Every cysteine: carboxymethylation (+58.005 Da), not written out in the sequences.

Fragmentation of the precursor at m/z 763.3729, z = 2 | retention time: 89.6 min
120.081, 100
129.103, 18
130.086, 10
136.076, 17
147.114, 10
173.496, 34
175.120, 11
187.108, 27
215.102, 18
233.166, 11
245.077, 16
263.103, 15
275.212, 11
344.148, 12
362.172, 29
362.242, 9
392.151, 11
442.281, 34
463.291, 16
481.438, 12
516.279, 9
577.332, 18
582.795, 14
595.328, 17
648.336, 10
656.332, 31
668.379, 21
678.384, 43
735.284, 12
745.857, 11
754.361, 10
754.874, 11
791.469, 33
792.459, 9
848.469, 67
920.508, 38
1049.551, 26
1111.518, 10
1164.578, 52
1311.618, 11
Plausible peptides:
* [+27.9949]-SVFDEELTNTSKK (prob. 80%)
* S[+27.9949]VFDEELTNTSKK (prob. 10%)
Assignments under the best match:
120.081, 100 Imm-F
129.103, 18 y1-H2O
130.086, 10 y1-NH3
136.076, 17 ?
147.114, 10 y1
173.496, 34 ?
175.120, 11 ?
187.108, 27 a2
215.102, 18 b2
233.166, 11 ?
245.077, 16 internal DE
263.103, 15 internal FD
275.212, 11 y2
344.148, 12 ?
362.172, 29 b3
362.242, 9 y3
392.151, 11 ?
442.281, 34 ?
463.291, 16 y4
481.438, 12 ?
516.279, 9 y9-H2O++
577.332, 18 y5
582.795, 14 y10++
595.328, 17 ?
648.336, 10 ?
656.332, 31 y11++
668.379, 21 ?
678.384, 43 y6
735.284, 12 b6
745.857, 11 ?
754.361, 10 prec-H2O++
754.874, 11 prec-NH3++
791.469, 33 y7
792.459, 9 ?
848.469, 67 ?
920.508, 38 y8
1049.551, 26 y9
1111.518, 10 ?
1164.578, 52 y10
1311.618, 11 ?

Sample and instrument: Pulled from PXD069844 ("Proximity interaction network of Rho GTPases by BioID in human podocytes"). Organism(s): Homo sapiens. Peptides were generated by digestion with trypsin. Acquired on Orbitrap Fusion.